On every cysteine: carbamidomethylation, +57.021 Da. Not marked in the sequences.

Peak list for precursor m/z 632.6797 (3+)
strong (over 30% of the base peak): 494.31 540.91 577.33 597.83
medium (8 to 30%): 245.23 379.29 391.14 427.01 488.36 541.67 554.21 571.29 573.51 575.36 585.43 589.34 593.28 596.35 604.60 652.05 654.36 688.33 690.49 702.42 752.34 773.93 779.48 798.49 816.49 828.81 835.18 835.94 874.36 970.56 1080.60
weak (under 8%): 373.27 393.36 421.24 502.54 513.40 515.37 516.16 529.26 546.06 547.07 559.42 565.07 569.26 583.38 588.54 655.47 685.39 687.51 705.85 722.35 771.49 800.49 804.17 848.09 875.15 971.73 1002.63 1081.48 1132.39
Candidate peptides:
  SFIIQNIPGFWVTAFR (confidence 0.90)
Modified residues: none | Precursor error: +4.2 ppm | Intensity explained: 33% | Backbone bonds with an ion: 7 of 15
Peak assignments: 393.36 y3; 494.31 y4; 540.91 y9++; 559.42 b10++; 571.29 b5-H2O; 575.36 y5-H2O; 589.34 b5; 593.28 y5; 654.36 y11++; 685.39 b6-H2O; 752.34 b13++; 779.48 y6; 798.49 b7-H2O; 816.49 b7; 970.56 b9; 971.73 b9 isotope; 1080.60 y9; 1081.48 y9 isotope

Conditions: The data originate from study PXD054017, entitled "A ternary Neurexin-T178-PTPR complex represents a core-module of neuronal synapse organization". Species in the dataset: Mus musculus and Rattus norvegicus. Brain or neuron membrane fractions solubilized in CL-91, affinity-purified, run briefly on SDS-PAGE, lanes cut in two sections, in-gel trypsin digest; nanoLC C18, acetic acid/acetonitrile gradient, Orbitrap Elite (CID top10) or Q Exactive HF-X (HCD top25), positive mode. Proteins were cut into peptides with trypsin. Fragment masses are of low resolution, good to about 0.5 m/z.